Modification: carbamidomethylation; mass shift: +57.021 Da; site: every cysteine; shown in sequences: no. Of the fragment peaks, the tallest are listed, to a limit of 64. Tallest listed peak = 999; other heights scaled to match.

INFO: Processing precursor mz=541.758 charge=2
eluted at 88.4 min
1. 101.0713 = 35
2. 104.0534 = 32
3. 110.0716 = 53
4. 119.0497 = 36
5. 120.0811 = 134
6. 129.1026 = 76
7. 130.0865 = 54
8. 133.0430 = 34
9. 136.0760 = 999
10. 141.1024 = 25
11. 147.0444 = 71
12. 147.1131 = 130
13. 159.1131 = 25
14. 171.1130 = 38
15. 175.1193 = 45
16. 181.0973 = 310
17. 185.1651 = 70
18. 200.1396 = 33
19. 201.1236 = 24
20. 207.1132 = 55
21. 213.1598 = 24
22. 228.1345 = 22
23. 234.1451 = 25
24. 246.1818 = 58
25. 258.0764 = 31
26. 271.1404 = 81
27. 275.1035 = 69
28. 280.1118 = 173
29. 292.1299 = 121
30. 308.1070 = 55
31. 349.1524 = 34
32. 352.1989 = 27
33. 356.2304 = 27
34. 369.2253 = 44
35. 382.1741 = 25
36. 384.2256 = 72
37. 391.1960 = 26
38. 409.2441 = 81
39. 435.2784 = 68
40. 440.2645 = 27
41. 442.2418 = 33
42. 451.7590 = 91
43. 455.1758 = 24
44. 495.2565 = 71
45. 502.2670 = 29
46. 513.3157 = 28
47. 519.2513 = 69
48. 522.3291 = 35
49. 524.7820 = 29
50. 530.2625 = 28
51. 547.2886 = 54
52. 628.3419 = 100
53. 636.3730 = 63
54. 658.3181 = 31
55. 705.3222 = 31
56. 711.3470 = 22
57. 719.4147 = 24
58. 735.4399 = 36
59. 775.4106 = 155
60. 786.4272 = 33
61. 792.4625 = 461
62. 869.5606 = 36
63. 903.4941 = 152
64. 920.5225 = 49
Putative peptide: CFFSTAPPR, probability 0.65; else anything else, probability 0.35
Precursor neutral mass: 1081.501 Da
Fragment matches: a2 = 280.1118, y7 = 775.4106, immonium F = 120.0811, y6 = 628.3419, b2 = 308.1070, y1 = 175.1193, y3 = 369.2253, a1 = 133.0430, y3-17 = 352.1989, y4 = 440.2645, b3 = 455.1758

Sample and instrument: Sample details: organism: Gallus gallus; fraction: high-pH fraction 7. Digestion was done with trypsin. MS2 spectra: HCD, acquired on Q Exactive.